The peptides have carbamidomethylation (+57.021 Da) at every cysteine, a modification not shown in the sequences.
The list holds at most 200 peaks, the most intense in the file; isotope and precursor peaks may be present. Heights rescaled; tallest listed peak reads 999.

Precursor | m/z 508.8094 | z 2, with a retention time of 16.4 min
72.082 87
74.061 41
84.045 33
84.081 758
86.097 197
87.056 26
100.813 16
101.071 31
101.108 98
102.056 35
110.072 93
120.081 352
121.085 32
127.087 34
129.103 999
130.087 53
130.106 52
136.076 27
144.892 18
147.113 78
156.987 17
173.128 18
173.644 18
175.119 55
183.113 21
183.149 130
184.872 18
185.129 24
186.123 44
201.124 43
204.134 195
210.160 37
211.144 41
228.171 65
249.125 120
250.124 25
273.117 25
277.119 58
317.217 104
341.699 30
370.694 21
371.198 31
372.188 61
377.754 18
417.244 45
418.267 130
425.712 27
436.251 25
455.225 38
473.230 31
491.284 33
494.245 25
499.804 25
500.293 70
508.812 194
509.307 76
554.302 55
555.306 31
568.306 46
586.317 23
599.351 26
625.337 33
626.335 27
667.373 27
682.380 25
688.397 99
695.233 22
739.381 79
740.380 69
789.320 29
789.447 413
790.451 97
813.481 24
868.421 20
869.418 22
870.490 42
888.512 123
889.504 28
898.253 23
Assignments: 147.113 y1 +K, 204.134 y2 +G, 317.217 y3 +L, 418.267 y4 +T, 688.397 y7 +GNV, 789.447 y8 +T, 888.512 y9 +V, 228.171 b2 +KV, 599.351 b6, 813.481 b8 +TL, 870.490 b9 +G, 129.103 y1-18, 130.087 y1-17, 186.123 y2-18, 436.251 y9-17(2+), 210.160 b2-18, 211.144 b2-17, 682.380 b7-18, 341.699 b7-18(2+), 101.108 a1, 499.804 p-18(2+), 500.293 p-17(2+), 508.812 p(2+), 273.117 internal-TGN, 372.188 internal-VTGN, 72.082 imm(V), 74.061 imm(T), 84.081 imm(K-17), 86.097 imm(L/I), 87.056 imm(N), 130.106 y1-18 iso1, 790.451 y8 iso1
Possible sequences:
1) KVTGNVTLGK (99%)
Modified residues: none; Chemical formula: C44H81N13O14; Precursor mass error: +1.6 ppm; Explained intensity: 67%; Bonds covered: 7 of 9; From protein: Nitroreductase family protein (ANACAC_00988, B0MBG7); Residues: 148-157; Species: Anaerostipes caccae; Precursor neutral mass: 1015.604 Da
Likely co-fragmented peptide: FENAHIER (2+), giving 175.119 y1, 277.119 b2, 417.244 y3, 554.302 y4, 625.337 y5, 739.381 y6, 868.421 y7

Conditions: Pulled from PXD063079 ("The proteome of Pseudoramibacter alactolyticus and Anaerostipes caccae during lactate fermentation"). Species in the dataset: Anaerostipes caccae and Pseudoramibacter alactolyticus. Recorded for this sample: material: cells; time: mid-exponential phase. The proteins had been digested by trypsin. MS instrument: Q Exactive | fragmentation: HCD.